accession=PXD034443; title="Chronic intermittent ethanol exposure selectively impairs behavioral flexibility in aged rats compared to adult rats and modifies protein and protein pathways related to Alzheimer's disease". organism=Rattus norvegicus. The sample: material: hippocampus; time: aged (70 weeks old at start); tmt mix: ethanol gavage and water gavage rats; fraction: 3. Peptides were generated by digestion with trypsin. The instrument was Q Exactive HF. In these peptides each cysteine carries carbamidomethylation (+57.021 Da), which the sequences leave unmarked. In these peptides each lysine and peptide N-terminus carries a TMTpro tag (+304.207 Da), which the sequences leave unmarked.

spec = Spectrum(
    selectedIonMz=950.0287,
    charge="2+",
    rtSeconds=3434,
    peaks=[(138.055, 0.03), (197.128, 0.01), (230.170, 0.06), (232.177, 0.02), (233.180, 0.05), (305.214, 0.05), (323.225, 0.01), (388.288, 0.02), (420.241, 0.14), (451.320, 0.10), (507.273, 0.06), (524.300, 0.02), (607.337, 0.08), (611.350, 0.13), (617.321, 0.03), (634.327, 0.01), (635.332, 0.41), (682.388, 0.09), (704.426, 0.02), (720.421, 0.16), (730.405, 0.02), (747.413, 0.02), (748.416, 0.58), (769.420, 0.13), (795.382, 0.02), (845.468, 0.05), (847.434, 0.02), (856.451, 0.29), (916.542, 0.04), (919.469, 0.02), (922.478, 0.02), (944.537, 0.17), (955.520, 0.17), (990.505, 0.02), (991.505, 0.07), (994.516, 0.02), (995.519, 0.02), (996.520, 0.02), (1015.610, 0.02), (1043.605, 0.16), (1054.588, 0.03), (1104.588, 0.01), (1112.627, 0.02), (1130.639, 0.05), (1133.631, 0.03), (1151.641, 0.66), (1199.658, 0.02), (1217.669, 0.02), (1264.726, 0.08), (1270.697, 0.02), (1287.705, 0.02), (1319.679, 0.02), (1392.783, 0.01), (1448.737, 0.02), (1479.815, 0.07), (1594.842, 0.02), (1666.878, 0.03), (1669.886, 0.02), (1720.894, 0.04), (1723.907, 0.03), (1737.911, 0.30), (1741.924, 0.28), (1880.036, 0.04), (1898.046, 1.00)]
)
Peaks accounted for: tag ion = 305.21, b_1+ = 420.24, y_1+ = 451.32, b_2+ = 507.27, a_3+ = 607.34, b_3-H2O+ = 617.32, b_3+ = 635.33, a_4+ = 720.42, b_4-H2O+ = 730.41, b_4+ = 748.42, y_7-H2O+ = 1133.63, y_7+ = 1151.64, y_8+ = 1264.73, y_9+ = 1392.78, b_10+ = 1448.74, y_10+ = 1479.82
Peptide: DSQLQEMAQLK
Assignment confidence: 0.99
Modifications: only the fixed ones
Elemental formula: C69[13C]14H141N17[15N]4O26S
Theoretical neutral mass: 1898.0428 Da
Error: +0.0 ppm
Matched intensity: 40%
Bond coverage: 5 of 10
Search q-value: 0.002